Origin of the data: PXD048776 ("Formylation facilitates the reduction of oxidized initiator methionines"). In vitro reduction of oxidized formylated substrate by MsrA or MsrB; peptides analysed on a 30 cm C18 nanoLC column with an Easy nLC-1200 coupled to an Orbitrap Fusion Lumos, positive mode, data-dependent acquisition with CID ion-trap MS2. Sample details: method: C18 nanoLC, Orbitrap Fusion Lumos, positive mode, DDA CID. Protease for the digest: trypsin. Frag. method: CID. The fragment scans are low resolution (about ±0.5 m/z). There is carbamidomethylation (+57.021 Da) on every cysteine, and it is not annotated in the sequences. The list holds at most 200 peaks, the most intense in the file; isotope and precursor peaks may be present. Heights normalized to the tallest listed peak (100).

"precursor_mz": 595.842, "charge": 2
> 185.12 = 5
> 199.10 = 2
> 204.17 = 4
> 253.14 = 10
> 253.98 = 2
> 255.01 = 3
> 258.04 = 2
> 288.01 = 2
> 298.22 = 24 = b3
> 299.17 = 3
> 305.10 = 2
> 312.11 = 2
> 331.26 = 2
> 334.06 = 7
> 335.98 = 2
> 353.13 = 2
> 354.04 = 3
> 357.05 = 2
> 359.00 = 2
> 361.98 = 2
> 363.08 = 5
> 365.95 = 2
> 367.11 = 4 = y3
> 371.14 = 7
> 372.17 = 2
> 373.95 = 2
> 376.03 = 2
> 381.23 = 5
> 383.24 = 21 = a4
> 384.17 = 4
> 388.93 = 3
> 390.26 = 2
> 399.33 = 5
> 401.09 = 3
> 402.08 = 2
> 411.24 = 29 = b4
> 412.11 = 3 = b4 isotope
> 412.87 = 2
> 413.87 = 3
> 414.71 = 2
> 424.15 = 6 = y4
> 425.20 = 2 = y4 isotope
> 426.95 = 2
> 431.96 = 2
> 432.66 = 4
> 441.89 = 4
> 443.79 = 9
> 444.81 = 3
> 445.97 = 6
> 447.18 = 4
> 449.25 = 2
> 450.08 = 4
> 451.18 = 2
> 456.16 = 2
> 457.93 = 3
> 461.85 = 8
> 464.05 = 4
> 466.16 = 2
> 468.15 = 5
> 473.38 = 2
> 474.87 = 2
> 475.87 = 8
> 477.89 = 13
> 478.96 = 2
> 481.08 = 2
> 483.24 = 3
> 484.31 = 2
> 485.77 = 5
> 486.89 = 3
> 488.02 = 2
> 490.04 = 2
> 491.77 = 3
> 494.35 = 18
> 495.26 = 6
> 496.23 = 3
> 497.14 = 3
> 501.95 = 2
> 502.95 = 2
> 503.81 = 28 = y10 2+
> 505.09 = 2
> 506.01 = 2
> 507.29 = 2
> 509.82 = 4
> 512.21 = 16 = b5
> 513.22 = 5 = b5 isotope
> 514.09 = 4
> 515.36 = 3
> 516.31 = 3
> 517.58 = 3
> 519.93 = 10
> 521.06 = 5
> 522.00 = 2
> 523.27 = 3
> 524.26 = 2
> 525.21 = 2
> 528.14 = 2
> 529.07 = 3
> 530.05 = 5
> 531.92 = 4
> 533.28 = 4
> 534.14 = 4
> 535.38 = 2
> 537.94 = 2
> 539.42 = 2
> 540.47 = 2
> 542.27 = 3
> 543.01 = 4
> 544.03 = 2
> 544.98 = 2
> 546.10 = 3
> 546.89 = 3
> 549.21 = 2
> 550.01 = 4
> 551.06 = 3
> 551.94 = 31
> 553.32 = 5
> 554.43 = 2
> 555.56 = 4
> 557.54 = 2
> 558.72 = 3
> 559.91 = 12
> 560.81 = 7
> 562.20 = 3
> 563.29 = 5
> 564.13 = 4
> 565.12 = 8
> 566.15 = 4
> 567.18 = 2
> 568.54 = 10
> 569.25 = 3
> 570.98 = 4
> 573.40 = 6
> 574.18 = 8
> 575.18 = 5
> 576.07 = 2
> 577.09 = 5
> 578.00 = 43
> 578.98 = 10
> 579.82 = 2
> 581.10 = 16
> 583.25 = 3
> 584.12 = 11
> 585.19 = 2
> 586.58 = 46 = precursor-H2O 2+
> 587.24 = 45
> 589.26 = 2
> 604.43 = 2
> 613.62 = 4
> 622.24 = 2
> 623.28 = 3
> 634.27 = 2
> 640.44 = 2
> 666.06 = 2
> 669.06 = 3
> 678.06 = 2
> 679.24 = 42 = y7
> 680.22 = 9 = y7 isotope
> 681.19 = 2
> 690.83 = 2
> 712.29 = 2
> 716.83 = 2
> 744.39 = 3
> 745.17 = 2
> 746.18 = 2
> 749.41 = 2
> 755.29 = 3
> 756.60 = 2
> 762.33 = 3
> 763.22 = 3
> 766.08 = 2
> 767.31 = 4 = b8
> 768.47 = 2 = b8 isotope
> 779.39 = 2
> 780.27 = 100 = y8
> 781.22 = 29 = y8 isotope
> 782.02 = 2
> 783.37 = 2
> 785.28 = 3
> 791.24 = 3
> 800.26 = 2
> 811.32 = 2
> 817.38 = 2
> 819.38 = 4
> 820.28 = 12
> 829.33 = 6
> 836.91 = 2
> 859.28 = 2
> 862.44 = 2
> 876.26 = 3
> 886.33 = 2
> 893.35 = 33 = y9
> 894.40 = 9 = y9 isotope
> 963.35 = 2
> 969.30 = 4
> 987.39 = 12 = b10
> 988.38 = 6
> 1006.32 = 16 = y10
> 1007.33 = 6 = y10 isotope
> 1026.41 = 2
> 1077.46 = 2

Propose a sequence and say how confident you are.
LALITSPAGYGK
Match probability: 99%